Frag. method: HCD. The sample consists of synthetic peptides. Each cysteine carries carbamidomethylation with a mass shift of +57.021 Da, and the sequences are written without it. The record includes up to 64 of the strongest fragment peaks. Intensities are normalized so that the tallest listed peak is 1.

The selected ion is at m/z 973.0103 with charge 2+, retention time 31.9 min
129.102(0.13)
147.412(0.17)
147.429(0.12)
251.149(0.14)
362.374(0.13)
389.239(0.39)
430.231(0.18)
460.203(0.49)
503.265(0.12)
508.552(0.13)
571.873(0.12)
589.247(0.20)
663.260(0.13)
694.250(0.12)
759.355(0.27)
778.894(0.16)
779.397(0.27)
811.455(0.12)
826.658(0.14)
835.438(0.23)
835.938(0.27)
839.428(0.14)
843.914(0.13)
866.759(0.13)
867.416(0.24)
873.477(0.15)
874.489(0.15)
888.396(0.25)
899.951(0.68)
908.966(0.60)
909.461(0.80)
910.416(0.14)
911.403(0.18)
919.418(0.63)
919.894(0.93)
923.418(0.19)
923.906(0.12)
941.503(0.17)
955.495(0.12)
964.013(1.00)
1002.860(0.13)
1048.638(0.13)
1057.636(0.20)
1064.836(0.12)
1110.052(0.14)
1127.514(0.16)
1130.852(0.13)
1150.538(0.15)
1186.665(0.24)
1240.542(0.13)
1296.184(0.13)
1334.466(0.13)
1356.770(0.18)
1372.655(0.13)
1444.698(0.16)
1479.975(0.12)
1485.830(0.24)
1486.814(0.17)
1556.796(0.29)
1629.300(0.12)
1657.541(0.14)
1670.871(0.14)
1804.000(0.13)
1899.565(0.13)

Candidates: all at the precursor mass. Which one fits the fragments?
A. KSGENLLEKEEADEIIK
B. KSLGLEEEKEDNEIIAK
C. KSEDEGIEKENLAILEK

KSEDEGIEKENLAILEK, listed as C. The b and y ion matches total 2 for A, 3 for B and 15 for C.

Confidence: high, 99%
Interpreted peaks: y1-H2O (129.102); y3 (389.239); b4 (460.203); b5 (589.247); b7 (759.355); b14++ (778.894); b14++ isotope (779.397); b15++ (835.438); b15++ isotope (835.938); b8 (888.396); b16++ (899.951); y16++ (908.966); y16++ isotope (909.461); prec-H2O++ (964.013); y9 (1057.636); b10-H2O (1127.514); y10 (1186.665); y12 (1356.770); b12 (1372.655); y13 (1485.830); b14 (1556.796)